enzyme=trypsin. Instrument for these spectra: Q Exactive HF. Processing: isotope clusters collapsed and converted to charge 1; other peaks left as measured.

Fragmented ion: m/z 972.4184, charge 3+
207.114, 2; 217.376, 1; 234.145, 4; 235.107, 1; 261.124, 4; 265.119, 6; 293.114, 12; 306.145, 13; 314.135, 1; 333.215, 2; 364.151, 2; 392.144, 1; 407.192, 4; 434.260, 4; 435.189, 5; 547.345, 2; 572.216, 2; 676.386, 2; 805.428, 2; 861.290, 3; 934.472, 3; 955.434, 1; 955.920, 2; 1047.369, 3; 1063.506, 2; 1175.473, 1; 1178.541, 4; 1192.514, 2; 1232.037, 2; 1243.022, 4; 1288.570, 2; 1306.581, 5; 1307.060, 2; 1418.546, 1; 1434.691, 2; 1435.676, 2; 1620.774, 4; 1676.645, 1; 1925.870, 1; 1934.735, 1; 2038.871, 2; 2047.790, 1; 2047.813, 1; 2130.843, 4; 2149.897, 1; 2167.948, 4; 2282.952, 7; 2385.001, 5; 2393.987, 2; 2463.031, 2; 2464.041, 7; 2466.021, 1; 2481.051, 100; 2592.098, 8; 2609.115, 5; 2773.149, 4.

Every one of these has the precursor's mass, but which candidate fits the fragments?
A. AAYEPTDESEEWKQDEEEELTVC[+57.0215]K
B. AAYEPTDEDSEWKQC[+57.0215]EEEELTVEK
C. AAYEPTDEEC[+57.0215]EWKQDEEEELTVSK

Answer: C
Count of matched b and y ions: 9 for A, 8 for B and 21 for C.

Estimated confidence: 99%
Marked peaks:
- 234.145: y(2)
- 333.215: y(3)
- 434.260: y(4)
- 547.345: y(5)
- 676.386: y(6)
- 805.428: y(7)
- 934.472: y(8)
- 1063.506: y(9)
- 1178.541: y(10)
- 1306.581: y(11)
- 1434.691: y(12)
- 1620.774: y(13)
- 955.434: y(15)++
- 2038.871: y(16)
- 2167.948: y(17)
- 2282.952: y(18)
- 1192.514: y(19)++
- 2481.051: y(20)
- 2773.149: y(22)
- 306.145: b(3)
- 435.189: b(4)
- 1288.570: y(11)-H2O
- 2149.897: y(17)-H2O
- 2463.031: y(20)-H2O
- 2464.041: y(20)-NH3
- 1232.037: y(20)-H2O++
- 2592.098: y(21)-H2O
- 407.192: a(4)
- 207.114: internal AY-CO
- 235.107: internal AY
- 265.119: internal YE-CO
- 293.114: internal YE
- 314.135: internal PTD
- 364.151: internal AYE
- 572.216: internal PTDEE